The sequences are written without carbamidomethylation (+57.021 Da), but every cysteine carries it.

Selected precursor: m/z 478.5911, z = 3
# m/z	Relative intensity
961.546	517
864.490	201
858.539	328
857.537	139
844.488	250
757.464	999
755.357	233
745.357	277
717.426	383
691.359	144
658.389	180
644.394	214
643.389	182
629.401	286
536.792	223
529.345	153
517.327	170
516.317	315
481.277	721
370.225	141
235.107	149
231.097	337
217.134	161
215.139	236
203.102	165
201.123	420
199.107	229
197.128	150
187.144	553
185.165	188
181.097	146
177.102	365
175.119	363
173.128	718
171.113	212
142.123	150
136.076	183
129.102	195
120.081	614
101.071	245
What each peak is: y1 +R (175.119); y6 (717.426); y7 +F (864.490); y8 +P (961.546); y8 2+ (481.277); b2 +IT (215.139); y9-H2O 2+ (536.792); b2-H2O (197.128); a2 (187.144); Imm-F (120.081)
Proposed peptides:
* ITEEPFSIDVKR: 90%
Mods: none; Bonds covered: 5 of 11; Precursor neutral mass: 1432.751 Da

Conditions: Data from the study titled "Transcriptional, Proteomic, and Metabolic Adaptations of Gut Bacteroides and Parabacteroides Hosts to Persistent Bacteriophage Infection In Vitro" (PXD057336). Cleaved with trypsin. Fragmentation by HCD; spectra measured on Orbitrap Exploris 480.